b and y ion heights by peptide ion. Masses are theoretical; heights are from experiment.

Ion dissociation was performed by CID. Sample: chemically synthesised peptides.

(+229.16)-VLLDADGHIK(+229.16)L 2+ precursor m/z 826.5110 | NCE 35
329.239:170 b1 | 442.323:200 b2 | 456.279:20 y6(2+) | 489.360:300 y2 | 491.798:10 y7(2+) | 525.793:20 b8(2+) | 549.311:10 y8(2+) | 555.407:180 b3
582.335:70 b9(2+) | 602.444:190 y3 | 605.853:20 y9(2+) | 662.395:70 y10(2+) | 670.434:819 b4 | 739.503:120 y4 | 741.471:140 b5 | 760.964:809 b10(2+)
796.524:999 y5 | 856.498:749 b6 | 911.551:130 y6 | 913.519:80 b7 | 982.588:539 y7 | 1050.578:190 b8 | 1097.615:240 y8 | 1163.662:160 b9
1210.699:170 y9 | 1323.783:210 y10

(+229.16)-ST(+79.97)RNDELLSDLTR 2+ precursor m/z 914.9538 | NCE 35
276.167:10 y2 | 317.202:30 b1 | 352.701:10 y6(2+) | 389.251:290 y3 | 473.764:450 y8(2+) | 498.216:40 b2 | 504.278:40 y4 | 506.719:100 b6(2+)
531.277:20 y9(2+) | 563.261:30 b7(2+) | 588.299:60 y10(2+) | 591.310:60 y5 | 654.317:40 b3 | 663.319:20 b9(2+) | 666.349:50 y11(2+) | 704.394:60 y6
720.832:40 b10(2+) | 756.856:90 y12(2+) | 768.360:140 b4 | 777.374:50 b11(2+) | 817.478:330 y7 | 827.898:120 b12(2+) | 883.387:999 b5 | 946.520:569 y8
1012.430:90 b6 | 1061.547:40 y9 | 1125.514:30 b7 | 1175.590:90 y10 | 1238.598:20 b8 | 1325.630:40 b9 | 1331.691:90 y11 | 1440.657:210 b10
1512.705:20 y12 | 1553.741:10 b11 | 1654.789:50 b12

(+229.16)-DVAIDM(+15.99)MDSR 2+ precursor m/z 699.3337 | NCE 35
262.151:769 y2 | 345.197:170 b1 | 377.178:30 y3 | 385.644:20 y6(2+) | 444.266:90 b2 | 477.705:20 y8(2+) | 508.218:20 y4 | 515.303:140 b3
527.239:10 y9(2+) | 628.387:170 b4 | 655.254:599 y5 | 743.414:989 b5 | 770.281:50 y6 | 883.365:60 y7 | 890.449:100 b6 | 954.402:100 y8
1021.490:70 b7 | 1053.470:130 y9 | 1136.516:999 b8 | 1223.549:70 b9

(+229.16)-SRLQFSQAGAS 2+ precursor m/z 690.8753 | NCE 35
317.202:10 b1 | 431.261:40 b5(2+) | 473.303:40 b2 | 474.777:30 b6(2+) | 520.236:10 y6 | 532.778:10 y10(2+) | 538.806:320 b7(2+) | 574.325:320 b8(2+)
586.387:110 b3 | 602.835:809 b9(2+) | 638.354:999 b10(2+) | 667.305:60 y7 | 714.446:60 b4 | 861.514:50 b5 | 948.546:40 b6 | 1064.548:10 y10
1076.605:60 b7 | 1147.642:30 b8 | 1204.664:20 b9

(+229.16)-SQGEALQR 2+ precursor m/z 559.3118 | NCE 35
175.119:200 y1 | 303.178:50 y2 | 308.674:10 y5(2+) | 317.202:110 b1 | 401.214:30 y7(2+) | 416.262:50 y3 | 445.261:250 b2 | 487.299:899 y4
502.282:140 b3 | 616.341:60 y5 | 631.325:999 b4 | 673.363:200 y6 | 702.362:729 b5 | 801.421:160 y7 | 815.446:659 b6 | 943.505:549 b7

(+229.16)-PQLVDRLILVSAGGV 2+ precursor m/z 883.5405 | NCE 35
390.198:40 y5 | 455.282:80 b2 | 489.267:40 y6 | 526.327:80 b7(2+) | 568.366:140 b3 | 582.869:250 b8(2+) | 602.351:40 y7 | 639.411:519 b9(2+)
667.434:120 b4 | 688.945:999 b10(2+) | 715.435:60 y8 | 720.433:20 y14(2+) | 732.461:579 b11(2+) | 767.980:450 b12(2+) | 782.461:500 b5 | 796.490:629 b13(2+)
825.001:549 b14(2+) | 828.519:20 y9 | 938.562:30 b6 | 984.620:480 y10 | 1051.646:60 b7 | 1099.647:90 y11 | 1164.730:240 b8 | 1198.715:110 y12
1277.814:190 b9 | 1311.799:40 y13 | 1376.883:320 b10 | 1439.858:10 y14 | 1463.915:40 b11 | 1534.952:10 b12 | 1591.973:20 b13

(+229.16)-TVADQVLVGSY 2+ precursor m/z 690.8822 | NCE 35
269.113:77 y2 | 326.135:307 y3 | 425.203:231 y4 | 430.286:19 b2 | 501.323:38 b3 | 538.287:192 y5 | 616.350:38 b4 | 637.356:38 y6
744.409:96 b5 | 843.477:384 b6 | 880.441:19 y8 | 951.478:19 y9 | 956.561:615 b7 | 1055.630:999 b8 | 1112.651:115 b9

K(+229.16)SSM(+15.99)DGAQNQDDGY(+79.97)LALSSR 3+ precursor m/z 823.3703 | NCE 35
262.151:110 y2 | 323.698:10 y6(2+) | 340.186:20 b4(2+) | 349.183:490 y3 | 426.210:10 b6(2+) | 445.297:50 b2 | 461.729:60 b7(2+) | 462.267:370 y4
473.723:80 y8(2+) | 525.758:80 b8(2+) | 531.237:80 y9(2+) | 532.329:70 b3 | 533.304:290 y5 | 582.779:190 b9(2+) | 588.750:70 y10(2+) | 646.388:470 y6
652.780:609 y11(2+) | 679.365:190 b4 | 704.322:300 b11(2+) | 709.801:280 y12(2+) | 761.836:350 b12(2+) | 773.830:490 y13(2+) | 790.346:999 b13(2+) | 794.392:300 b5
809.349:250 y14(2+) | 837.860:120 y15(2+) | 851.413:100 b6 | 889.418:140 y7 | 895.373:270 y16(2+) | 911.861:380 b14(2+) | 922.450:210 b7 | 946.439:290 y8
968.403:400 b15(2+) | 1003.922:609 b16(2+) | 1012.407:50 y18(2+) | 1050.509:250 b8 | 1055.923:60 y19(2+) | 1060.464:709 b17(2+) | 1061.466:559 y9 | 1103.980:100 b18(2+)
1147.496:100 b19(2+) | 1164.552:70 b9 | 1176.493:310 y10 | 1292.610:30 b10 | 1304.552:30 y11 | 1407.637:20 b11 | 1418.595:90 y12 | 1522.664:20 b12
1546.653:20 y13

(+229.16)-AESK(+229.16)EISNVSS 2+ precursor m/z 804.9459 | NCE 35
301.207:20 b1 | 430.250:60 b2 | 502.295:230 b5(2+) | 517.282:10 b3 | 558.837:180 b6(2+) | 602.353:130 b7(2+) | 659.374:999 b8(2+) | 708.909:829 b9(2+)
752.425:280 b10(2+) | 874.540:20 b4 | 1003.582:40 b5 | 1092.610:20 y8 | 1116.667:50 b6 | 1179.642:60 y9 | 1203.698:20 b7 | 1308.684:30 y10
1317.741:10 b8

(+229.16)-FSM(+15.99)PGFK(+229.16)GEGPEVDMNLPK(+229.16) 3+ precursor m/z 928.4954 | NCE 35
350.731:20 y4(2+) | 376.276:120 y1 | 377.239:130 b1 | 416.252:10 y5(2+) | 464.271:150 b2 | 473.328:919 y2 | 586.413:130 y3 | 587.821:40 y8(2+)
611.306:130 b3 | 635.357:120 b7(2+) | 636.347:30 y9(2+) | 663.868:30 b8(2+) | 664.858:30 y10(2+) | 700.456:150 y4 | 708.359:20 b4 | 728.389:440 b9(2+)
729.379:60 y11(2+) | 756.900:110 b10(2+) | 757.890:80 y12(2+) | 765.380:20 b5 | 805.426:30 b11(2+) | 831.496:769 y5 | 869.947:190 b12(2+) | 912.449:40 b6
936.519:110 y13(2+) | 946.523:260 y6 | 976.995:999 b14(2+) | 1010.053:30 y14(2+) | 1038.564:50 y15(2+) | 1042.515:150 b15(2+) | 1045.591:170 y7 | 1087.090:370 y16(2+)
1099.537:380 b16(2+) | 1156.079:599 b17(2+) | 1160.608:40 y17(2+) | 1174.634:20 y8 | 1204.124:170 y18(2+) | 1269.707:50 b7 | 1271.687:120 y9 | 1328.708:300 y10
1455.771:30 b9 | 1457.751:20 y11 | 1512.792:30 b10 | 1514.772:80 y12